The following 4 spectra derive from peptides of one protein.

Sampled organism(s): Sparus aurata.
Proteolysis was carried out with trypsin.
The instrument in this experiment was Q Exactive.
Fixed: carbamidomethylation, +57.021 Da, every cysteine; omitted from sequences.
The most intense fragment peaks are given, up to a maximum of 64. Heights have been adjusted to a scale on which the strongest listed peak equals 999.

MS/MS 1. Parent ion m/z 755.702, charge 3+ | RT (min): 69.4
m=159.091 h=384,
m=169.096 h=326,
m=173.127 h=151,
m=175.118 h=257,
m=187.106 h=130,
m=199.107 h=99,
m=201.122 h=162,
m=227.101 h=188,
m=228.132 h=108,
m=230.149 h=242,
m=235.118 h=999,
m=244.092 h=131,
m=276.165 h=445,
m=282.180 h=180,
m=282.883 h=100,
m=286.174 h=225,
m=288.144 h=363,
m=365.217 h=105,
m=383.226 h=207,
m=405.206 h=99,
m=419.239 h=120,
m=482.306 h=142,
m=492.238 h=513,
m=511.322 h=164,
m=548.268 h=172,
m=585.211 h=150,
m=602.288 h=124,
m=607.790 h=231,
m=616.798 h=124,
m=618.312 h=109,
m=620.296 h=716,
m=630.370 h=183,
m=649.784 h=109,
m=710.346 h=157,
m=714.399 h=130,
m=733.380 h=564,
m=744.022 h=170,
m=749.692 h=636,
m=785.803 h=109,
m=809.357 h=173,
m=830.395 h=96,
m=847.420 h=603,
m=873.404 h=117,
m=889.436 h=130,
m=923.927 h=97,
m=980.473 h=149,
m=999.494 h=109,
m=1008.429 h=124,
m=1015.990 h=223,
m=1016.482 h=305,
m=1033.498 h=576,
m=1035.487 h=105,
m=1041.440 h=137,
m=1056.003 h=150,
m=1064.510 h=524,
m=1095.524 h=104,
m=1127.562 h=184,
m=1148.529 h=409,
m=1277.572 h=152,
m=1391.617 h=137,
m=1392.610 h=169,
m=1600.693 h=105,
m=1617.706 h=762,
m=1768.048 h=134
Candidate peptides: {"HPALTKPENEDWNLQSETR": "99%"}
Fragment matches: y1 at 175.118 | y2 at 276.165 | y3 at 405.206 | y4 at 492.238 | y5 at 620.296 | y6 at 733.380 | y7 at 847.420 | y8 at 1033.498 | y9 at 1148.529 | y10 at 1277.572 | y11 at 1391.617 | y13 at 1617.706 | y13^2 at 809.357 | y14^2 at 873.404 | y15^2 at 923.927 | y16^2 at 980.473 | y17^2 at 1015.990 | y18^2 at 1064.510 | b2 at 235.118 | b4 at 419.239 | b11^2 at 616.798 | y5-H2O at 602.288 | y7-NH3 at 830.395 | y8-NH3 at 1016.482 | y13-NH3 at 1600.693 | y18-NH3^2 at 1056.003 | b3-H2O at 288.144 | b6-H2O at 630.370 | b11-H2O^2 at 607.790 | precursor-H2O^3 at 749.692 | internal PA at 169.096 | internal PE-CO at 199.107 | internal PE at 227.101 | internal NL at 228.132 | internal TK at 230.149 | internal EN at 244.092 | internal PAL at 282.180 | internal ALT at 286.174 | internal PALT at 383.226 | internal PALTK at 511.322 | internal PENED at 585.211 | imm. W at 159.091 | y11+i at 1392.610

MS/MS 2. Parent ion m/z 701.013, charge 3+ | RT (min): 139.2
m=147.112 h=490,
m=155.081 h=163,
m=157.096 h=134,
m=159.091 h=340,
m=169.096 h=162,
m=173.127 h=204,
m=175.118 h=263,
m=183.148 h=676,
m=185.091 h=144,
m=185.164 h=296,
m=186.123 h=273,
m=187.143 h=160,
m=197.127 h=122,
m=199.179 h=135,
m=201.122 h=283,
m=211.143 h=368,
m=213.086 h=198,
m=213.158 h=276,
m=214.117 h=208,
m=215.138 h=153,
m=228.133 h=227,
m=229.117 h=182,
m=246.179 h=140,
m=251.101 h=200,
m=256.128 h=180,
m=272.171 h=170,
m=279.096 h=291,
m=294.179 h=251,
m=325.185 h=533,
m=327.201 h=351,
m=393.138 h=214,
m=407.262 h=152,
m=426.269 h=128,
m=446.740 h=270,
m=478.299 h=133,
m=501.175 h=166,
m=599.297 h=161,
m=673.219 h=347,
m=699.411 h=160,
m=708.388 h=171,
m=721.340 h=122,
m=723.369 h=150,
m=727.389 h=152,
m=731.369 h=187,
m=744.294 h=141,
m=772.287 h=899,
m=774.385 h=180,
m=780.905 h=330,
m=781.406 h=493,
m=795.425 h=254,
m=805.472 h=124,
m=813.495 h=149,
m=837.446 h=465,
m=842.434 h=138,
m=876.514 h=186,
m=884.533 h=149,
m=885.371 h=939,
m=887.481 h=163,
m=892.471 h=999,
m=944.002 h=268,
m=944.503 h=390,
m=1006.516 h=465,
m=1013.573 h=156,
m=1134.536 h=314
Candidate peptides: {"DPDCQGVLPINPSTEALFK": "99%"}
Fragment matches: y1 at 147.112 | y2 at 294.179 | y3 at 407.262 | y4 at 478.299 | y6 at 708.388 | y7 at 795.425 | y8 at 892.471 | y8^2 at 446.740 | y9 at 1006.516 | b2 at 213.086 | b6 at 673.219 | b7 at 772.287 | b8 at 885.371 | a2 at 185.091 | a7 at 744.294 | internal PIN at 325.185 | internal PDCQ at 501.175 | internal PSTEAL at 599.297

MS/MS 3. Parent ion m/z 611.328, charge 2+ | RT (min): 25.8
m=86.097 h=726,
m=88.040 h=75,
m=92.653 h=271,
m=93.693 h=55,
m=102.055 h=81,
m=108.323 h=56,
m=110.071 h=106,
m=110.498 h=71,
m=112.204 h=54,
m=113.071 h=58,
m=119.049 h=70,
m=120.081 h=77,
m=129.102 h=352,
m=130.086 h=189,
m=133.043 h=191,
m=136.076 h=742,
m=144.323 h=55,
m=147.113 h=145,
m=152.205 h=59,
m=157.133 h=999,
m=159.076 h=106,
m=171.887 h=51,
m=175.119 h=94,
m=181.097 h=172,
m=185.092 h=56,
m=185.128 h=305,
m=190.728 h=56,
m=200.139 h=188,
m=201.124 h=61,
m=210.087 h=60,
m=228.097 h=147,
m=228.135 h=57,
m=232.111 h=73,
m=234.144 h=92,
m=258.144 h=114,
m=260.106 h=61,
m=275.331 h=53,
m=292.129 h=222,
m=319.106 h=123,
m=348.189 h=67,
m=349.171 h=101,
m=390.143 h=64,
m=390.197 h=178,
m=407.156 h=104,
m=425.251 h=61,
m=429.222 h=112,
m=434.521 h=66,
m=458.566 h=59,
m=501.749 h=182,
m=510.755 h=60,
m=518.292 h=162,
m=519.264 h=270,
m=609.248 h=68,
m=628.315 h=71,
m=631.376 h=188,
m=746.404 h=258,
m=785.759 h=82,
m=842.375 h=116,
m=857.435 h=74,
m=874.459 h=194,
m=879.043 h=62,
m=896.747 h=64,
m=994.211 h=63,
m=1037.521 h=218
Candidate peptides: {"AIYQDLKNEK": "99%"}
Fragment matches: y1 at 147.113 | y3 at 390.197 | y4 at 518.292 | y5 at 631.376 | y6 at 746.404 | y7 at 874.459 | y8 at 1037.521 | y8^2 at 519.264 | b2 at 185.128 | b3 at 348.189 | y1-H2O at 129.102 | y1-NH3 at 130.086 | y2-H2O at 258.144 | y7-NH3 at 857.435 | y7-NH3^2 at 429.222 | y8-NH3^2 at 510.755 | a2 at 157.133 | internal YQ at 292.129 | internal YQD at 407.156 | imm. L/I at 86.097 | imm. D at 88.040 | imm. E at 102.055 | imm. Y at 136.076

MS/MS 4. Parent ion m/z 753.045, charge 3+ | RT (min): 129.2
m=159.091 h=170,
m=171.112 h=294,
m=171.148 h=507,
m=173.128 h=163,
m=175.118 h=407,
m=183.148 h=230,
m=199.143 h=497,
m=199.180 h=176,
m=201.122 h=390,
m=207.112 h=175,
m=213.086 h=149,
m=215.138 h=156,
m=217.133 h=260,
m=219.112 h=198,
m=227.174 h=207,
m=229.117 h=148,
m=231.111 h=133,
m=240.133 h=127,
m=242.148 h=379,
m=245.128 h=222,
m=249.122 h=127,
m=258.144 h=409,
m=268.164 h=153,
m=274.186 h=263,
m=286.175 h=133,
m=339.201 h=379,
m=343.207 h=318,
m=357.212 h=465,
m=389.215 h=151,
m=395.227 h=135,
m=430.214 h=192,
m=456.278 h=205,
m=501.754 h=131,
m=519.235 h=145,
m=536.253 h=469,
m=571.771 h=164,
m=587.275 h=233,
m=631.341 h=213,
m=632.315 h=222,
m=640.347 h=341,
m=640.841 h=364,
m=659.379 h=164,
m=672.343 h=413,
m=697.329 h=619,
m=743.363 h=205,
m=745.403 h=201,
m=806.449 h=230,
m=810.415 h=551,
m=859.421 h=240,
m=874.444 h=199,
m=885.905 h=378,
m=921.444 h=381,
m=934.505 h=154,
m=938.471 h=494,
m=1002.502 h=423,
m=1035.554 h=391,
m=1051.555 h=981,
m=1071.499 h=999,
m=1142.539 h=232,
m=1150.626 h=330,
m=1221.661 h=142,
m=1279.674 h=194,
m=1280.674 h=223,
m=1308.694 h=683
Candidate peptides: {"AYFHLLEQIAPDGSKEDAPR": "99%"}
Fragment matches: y1 at 175.118 | y3 at 343.207 | y5 at 587.275 | y8 at 859.421 | y8^2 at 430.214 | y10 at 1071.499 | y10^2 at 536.253 | y11 at 1142.539 | y11^2 at 571.771 | y17^2 at 938.471 | b4 at 519.235 | b5 at 632.315 | b6 at 745.403 | b7 at 874.444 | b8 at 1002.502 | b8^2 at 501.754 | a2 at 207.112

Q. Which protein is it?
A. Plastin-3 (LOC115568982, A0A671WPF7).

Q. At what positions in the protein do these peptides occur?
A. AIYQDLKNEK (57-66), DPDCQGVLPINPSTEALFK (118-136), AYFHLLEQIAPDGSKEDAPR (285-304), HPALTKPENEDWNLQSETR (361-379).

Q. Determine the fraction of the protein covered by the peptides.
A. 11% coverage, from 68 of 612 residues.